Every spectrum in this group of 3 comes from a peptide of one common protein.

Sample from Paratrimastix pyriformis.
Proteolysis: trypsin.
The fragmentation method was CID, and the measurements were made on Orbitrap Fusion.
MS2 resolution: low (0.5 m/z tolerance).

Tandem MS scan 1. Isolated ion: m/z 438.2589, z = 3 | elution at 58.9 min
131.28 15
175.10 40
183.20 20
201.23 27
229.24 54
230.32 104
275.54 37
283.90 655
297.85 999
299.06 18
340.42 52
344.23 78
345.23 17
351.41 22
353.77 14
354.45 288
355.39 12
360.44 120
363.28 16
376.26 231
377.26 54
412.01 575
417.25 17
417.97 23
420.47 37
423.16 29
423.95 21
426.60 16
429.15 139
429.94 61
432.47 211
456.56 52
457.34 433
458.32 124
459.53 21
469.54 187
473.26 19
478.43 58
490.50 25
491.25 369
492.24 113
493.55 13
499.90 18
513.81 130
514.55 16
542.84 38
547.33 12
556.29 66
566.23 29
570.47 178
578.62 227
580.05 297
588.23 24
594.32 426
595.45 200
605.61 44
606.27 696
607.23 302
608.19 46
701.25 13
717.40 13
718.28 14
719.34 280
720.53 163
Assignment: (tmt)-NLHLDDK(tmt) (confidence 0.99)
Fragment ions: y1 (376.26) | y2 (491.25) | y3 (606.27) | y4 (719.34) | y4++ (360.44) | b1 (344.23) | b2 (457.34) | b3 (594.32) | b3++ (297.85) | b4++ (354.45) | b5++ (412.01) | b6++ (469.54) | y3-H2O (588.23) | a3 (566.23) | y5++ or a2 (429.15) | p-H2O+++ (432.47) | y1 iso1 (377.26) | b2 iso1 (458.32) | y2 iso1 (492.24) | b3 iso1 (595.45) | y3 iso1 (607.23) | y4 iso1 (720.53)

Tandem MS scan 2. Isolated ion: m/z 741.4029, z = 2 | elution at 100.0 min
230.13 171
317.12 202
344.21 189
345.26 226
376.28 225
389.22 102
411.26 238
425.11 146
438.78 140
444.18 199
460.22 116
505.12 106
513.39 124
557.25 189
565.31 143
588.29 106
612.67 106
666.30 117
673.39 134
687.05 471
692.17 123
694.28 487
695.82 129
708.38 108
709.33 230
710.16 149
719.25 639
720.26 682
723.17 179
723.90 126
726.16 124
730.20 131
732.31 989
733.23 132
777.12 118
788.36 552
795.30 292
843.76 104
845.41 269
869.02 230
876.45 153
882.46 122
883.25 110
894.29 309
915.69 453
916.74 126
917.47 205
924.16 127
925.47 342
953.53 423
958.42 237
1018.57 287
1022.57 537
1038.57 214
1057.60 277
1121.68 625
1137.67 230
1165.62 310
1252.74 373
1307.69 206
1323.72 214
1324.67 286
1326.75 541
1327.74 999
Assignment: (tmt)-DVIC(cam)QIVYSR (confidence 0.99)
Fragment ions: y3 (425.11) | y7 (925.47) | y8 (1038.57) | y9 (1137.67) | b1 (345.26) | b2 (444.18) | b3 (557.25) | b5 (845.41) | b6 (958.42) | b7 (1057.60) | b9 (1307.69) | a1 (317.12) | p-H2O++ (732.31)

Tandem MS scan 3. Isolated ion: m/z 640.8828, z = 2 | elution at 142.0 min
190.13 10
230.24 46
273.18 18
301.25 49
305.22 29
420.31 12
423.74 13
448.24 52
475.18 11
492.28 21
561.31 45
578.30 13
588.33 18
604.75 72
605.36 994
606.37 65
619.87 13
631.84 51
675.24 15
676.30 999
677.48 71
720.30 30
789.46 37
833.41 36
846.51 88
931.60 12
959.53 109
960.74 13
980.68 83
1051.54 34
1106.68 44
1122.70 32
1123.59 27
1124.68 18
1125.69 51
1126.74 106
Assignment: (tmt)-AFLDIGLFR (confidence 0.99)
Fragment ions: y4 (492.28) | y5 (605.36) | y6 (720.30) | y7 (833.41) | y8 (980.68) | b1 (301.25) | b2 (448.24) | b3 (561.31) | b4 (676.30) | b5 (789.46) | b6 (846.51) | b7 (959.53) | b8 (1106.68) | y2-NH3 (305.22) | a1 (273.18) | a2 (420.31) | p-H2O++ (631.84) | y5 iso1 (606.37) | b4 iso1 (677.48)

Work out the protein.
60S ribosomal protein L5 (PAPYR_5505, A0ABQ8UHN3).

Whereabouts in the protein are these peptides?
DVICQIVYSR (219-228), NLHLDDK (272-278), AFLDIGLFR (304-312).

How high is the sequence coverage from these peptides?
26 out of 472 residues (6%).